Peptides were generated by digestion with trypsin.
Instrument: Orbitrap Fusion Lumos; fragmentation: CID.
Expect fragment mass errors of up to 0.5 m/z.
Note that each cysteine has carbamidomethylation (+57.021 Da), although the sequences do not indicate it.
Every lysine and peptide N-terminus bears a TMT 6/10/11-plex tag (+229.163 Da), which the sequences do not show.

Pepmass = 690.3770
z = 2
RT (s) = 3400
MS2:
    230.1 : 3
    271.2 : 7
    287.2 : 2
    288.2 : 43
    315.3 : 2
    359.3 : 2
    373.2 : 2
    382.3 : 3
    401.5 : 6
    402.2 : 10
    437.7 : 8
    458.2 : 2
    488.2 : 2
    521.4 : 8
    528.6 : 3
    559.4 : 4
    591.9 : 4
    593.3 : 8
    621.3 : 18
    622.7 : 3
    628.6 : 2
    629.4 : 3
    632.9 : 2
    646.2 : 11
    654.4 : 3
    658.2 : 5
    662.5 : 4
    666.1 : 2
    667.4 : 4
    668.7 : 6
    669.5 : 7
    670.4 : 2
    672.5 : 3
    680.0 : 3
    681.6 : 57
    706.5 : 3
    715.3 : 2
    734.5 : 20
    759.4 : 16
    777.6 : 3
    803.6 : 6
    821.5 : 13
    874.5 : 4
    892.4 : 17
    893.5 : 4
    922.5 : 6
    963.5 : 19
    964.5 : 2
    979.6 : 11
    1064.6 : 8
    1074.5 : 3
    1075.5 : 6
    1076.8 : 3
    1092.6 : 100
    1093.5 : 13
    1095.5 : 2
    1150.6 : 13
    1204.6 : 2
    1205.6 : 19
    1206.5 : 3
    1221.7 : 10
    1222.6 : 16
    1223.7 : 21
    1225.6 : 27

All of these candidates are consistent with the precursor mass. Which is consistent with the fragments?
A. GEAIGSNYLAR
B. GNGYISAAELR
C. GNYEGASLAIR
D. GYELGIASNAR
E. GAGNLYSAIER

B, which is GNGYISAAELR. Matched b and y ion counts: 6 for A, 17 for B, 11 for C, 4 for D and 8 for E.

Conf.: confident
Peak labels: 287.2 (b1), 288.2 (y2), 373.2 (a2), 458.2 (b3), 488.2 (y4), 559.4 (y5), 593.3 (a4), 621.3 (b4), 629.4 (y6-NH3), 646.2 (y6), 681.6 (precursor-H2O^2), 706.5 (a5), 734.5 (b5), 759.4 (y7), 803.6 (b6-H2O), 821.5 (b6), 874.5 (b7-H2O), 892.4 (b7), 893.5 (b7 iso1), 922.5 (y8), 963.5 (b8), 964.5 (b8 iso1), 979.6 (y9), 1074.5 (b9-H2O), 1092.6 (b9), 1093.5 (y10), 1205.6 (b10), 1206.5 (b10 iso1)